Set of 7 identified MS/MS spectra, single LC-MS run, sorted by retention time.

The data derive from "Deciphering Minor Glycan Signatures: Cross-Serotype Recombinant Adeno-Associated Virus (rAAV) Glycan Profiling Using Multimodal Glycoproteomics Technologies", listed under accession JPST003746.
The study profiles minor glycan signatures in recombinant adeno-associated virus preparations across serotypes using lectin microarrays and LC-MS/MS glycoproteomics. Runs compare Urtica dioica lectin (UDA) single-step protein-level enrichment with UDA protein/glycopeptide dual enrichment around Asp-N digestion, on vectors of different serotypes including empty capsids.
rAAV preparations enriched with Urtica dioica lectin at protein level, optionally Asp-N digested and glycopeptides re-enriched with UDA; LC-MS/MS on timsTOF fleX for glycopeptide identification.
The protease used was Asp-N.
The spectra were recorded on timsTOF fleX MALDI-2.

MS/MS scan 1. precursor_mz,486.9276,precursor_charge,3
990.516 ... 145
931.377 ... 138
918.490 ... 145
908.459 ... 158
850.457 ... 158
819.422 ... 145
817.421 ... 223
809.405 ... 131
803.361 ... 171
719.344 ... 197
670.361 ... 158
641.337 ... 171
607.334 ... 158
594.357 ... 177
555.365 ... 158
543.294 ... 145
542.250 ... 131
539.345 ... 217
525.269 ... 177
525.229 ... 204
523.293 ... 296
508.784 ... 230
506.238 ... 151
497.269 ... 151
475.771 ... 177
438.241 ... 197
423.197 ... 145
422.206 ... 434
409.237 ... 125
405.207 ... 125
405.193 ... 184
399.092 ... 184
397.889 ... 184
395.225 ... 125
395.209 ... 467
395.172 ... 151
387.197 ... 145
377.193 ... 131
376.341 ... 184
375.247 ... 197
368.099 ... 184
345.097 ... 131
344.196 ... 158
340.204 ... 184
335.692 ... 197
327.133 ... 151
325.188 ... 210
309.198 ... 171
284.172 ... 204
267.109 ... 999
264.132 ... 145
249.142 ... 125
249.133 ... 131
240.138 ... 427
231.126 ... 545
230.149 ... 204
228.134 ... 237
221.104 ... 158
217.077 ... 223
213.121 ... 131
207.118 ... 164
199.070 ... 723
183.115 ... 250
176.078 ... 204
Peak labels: 405.193 [y3] | 542.250 [y4] | 670.361 [y5] | 817.421 [y6] | 525.229 [y4-17] | 199.070 [b2-18] | 327.133 [b3-18] | 525.269 [b5-18]
Interpretation: DTQVVVFKHEKE
Confidence in the match: 90%

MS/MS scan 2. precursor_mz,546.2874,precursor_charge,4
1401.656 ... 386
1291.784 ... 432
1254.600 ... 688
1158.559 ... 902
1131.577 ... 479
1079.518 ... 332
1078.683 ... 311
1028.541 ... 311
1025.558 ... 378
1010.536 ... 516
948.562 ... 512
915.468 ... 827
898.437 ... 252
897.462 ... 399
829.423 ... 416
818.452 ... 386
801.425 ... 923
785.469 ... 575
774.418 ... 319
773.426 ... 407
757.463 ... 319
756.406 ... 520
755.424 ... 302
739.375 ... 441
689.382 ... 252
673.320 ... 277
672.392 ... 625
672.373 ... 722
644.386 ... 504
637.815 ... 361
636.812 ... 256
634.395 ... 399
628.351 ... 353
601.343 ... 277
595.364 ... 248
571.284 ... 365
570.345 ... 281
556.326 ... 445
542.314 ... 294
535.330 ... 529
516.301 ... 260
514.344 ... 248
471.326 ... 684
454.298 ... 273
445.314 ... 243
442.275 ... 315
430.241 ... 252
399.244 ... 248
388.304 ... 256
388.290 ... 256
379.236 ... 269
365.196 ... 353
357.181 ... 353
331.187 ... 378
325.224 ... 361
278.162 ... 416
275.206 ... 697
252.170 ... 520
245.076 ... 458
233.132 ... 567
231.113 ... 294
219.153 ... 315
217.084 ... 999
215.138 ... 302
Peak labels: 275.206 [y2] | 388.290 [y3] | 535.330 [y4] | 634.395 [y5] | 245.076 [b2] | 756.406 [b6] | 1158.559 [b10] | 636.812 [b11^2+] | 1401.656 [b12] | 471.326 [y4-64] | 739.375 [b6-17] | 571.284 [b10-17^2+] | 1254.600 [b11-18] | 217.084 [a2] | 399.244 [int NKR] | 430.241 [int RTTA]
Interpretation: DEINKRTTAENEFVM(ox)LKK
Confidence in the match: 99%

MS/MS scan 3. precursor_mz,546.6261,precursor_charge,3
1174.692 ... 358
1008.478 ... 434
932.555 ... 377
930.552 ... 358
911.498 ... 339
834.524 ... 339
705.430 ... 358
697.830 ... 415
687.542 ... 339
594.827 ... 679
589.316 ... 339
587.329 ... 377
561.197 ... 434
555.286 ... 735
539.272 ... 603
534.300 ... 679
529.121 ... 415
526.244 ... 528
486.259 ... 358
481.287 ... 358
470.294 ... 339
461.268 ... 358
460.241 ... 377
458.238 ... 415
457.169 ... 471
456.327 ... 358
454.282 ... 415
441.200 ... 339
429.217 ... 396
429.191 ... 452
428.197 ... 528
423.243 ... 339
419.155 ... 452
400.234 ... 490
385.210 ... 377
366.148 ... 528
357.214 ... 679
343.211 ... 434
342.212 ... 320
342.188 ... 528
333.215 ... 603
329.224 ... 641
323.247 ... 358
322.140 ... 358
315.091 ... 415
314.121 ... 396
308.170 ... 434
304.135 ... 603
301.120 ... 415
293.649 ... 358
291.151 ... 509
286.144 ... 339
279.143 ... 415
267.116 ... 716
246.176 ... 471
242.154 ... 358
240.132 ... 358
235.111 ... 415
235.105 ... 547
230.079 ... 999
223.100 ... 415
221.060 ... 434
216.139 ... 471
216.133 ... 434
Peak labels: 246.176 [y2] | 333.215 [y3] | 461.268 [y4] | 930.552 [y8] | 1174.692 [y10] | 230.079 [b2] | 301.120 [b3]
Interpretation: DNAYMIKVELQSKV
Confidence in the match: 90%

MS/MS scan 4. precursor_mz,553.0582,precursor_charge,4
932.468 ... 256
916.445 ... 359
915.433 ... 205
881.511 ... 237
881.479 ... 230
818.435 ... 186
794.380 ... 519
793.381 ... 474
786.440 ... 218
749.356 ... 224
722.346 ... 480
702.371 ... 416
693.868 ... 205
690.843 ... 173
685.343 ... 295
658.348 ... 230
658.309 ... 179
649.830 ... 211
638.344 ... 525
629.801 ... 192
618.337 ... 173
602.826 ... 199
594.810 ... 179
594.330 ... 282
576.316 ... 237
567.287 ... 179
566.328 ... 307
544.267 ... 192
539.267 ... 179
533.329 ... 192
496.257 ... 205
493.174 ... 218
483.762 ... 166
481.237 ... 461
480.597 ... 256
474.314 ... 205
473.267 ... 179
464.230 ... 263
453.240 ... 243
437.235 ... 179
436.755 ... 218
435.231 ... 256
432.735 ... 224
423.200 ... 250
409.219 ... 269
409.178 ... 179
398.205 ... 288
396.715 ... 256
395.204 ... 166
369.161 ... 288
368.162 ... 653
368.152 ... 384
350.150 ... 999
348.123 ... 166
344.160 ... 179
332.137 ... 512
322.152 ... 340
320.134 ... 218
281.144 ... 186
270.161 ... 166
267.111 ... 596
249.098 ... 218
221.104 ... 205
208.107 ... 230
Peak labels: 567.287 [y5] | 793.381 [y7] | 638.344 [y11^2+] | 702.371 [y12^2+] | 267.111 [b2] | 368.152 [b3] | 481.237 [b4] | 594.330 [b5] | 932.468 [y8-17] | 693.868 [y12-17^2+] | 249.098 [b2-18] | 350.150 [b3-18] | 576.316 [b5-18] | 566.328 [a5]
Interpretation: (ac)-SHTILLVQPTKRPEGRTYA
Confidence in the match: 90%

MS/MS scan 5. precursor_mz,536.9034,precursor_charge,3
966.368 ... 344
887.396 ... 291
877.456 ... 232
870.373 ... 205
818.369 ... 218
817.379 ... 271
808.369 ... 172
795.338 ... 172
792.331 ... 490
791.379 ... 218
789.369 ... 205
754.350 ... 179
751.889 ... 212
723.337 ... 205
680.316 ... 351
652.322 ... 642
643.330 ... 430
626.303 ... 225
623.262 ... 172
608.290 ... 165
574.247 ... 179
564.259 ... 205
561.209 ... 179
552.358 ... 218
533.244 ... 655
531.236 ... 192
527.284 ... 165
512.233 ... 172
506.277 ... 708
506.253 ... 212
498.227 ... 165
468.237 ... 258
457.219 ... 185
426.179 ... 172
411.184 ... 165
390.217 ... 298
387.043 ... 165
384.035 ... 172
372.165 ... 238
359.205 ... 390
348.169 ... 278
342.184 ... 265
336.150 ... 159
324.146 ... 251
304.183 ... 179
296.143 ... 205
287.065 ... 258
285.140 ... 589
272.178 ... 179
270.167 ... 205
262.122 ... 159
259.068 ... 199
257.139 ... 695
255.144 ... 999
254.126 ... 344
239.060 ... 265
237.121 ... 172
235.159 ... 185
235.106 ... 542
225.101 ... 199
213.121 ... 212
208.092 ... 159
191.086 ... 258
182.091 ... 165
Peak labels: 359.205 [y3] | 506.277 [y4] | 643.330 [y5] | 792.331 [y6] | 533.244 [b4] | 680.316 [b5] | 817.379 [b6] | 966.368 [b7] | 255.144 [y2-17] | 342.184 [y3-17] | 626.303 [y5-17] | 235.106 [a2] | 652.322 [a5] | 531.236 [p-17^3+] | 372.165 [int HFS]
Interpretation: DFNRFHC[+45.9877]HFSPR
Confidence in the match: 90%

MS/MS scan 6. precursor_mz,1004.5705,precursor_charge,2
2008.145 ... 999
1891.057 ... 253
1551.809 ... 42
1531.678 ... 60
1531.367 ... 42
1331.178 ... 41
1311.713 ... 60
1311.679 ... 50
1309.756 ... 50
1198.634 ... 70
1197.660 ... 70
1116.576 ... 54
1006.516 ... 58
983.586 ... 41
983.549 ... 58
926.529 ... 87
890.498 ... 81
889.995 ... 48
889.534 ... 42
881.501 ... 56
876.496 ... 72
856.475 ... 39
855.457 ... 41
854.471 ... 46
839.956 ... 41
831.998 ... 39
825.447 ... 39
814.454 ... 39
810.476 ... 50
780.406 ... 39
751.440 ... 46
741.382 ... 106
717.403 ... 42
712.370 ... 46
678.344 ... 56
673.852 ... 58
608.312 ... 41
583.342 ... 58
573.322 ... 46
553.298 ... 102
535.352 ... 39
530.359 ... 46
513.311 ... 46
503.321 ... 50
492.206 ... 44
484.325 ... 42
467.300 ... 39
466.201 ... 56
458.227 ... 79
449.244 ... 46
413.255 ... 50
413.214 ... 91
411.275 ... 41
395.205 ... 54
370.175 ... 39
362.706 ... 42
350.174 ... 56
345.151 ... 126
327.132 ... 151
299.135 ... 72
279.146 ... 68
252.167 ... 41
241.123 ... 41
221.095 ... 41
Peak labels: 513.311 [y10^2+] | 1309.756 [y13] | 458.227 [b5] | 926.529 [b9] | 983.549 [b10] | 1197.660 [b12] | 1311.679 [b13] | 839.956 [b17^2+] | 1891.057 [b19] | 327.132 [b4-18] | 553.298 [b6-18] | 2008.145 [p] | 467.300 [int PAAKV]
Interpretation: DGATILKNIGVDNPAAKVLV
Confidence in the match: 90%

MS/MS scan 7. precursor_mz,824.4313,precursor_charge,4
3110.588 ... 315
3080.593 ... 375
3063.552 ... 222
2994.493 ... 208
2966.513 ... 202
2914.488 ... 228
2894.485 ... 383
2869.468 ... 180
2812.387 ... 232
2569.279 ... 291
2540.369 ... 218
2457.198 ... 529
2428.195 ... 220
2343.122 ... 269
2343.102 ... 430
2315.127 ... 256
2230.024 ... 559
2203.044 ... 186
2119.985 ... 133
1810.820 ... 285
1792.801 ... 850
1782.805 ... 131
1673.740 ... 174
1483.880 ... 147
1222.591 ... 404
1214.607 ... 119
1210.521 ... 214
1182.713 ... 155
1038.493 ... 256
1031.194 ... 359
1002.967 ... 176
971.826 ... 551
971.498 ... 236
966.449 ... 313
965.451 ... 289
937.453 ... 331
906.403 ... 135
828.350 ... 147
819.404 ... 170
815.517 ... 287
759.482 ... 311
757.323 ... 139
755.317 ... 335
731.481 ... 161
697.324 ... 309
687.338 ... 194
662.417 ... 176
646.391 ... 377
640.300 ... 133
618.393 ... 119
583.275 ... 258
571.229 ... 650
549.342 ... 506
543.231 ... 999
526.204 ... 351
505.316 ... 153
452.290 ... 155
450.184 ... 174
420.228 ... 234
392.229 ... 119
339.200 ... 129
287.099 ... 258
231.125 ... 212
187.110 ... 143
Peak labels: 187.110 [y2] | 2540.369 [y24] | 287.099 [b3] | 571.229 [b5] | 755.317 [b7] | 965.451 [b9] | 1210.521 [b12] | 1673.740 [b16] | 1810.820 [b17] | 1002.967 [b19^2+] | 2230.024 [b21] | 2343.122 [b22] | 819.404 [b23^3+] | 2569.279 [b24] | 971.498 [b27^3+] | 1792.801 [b17-18] | 2894.485 [b27-18] | 543.231 [a5] | 937.453 [a9] | 2315.127 [a22] | 420.228 [int PPPQ] | 452.290 [int PQIL] | 549.342 [int PPQIL] | 646.391 [int PPPQIL] | 966.449 [b9 isotope] | 971.826 [b27^3+ isotope]
Interpretation: DGNFHPSPLMGGFGMKHPPPQILIKNTPVPA
Confidence in the match: 90%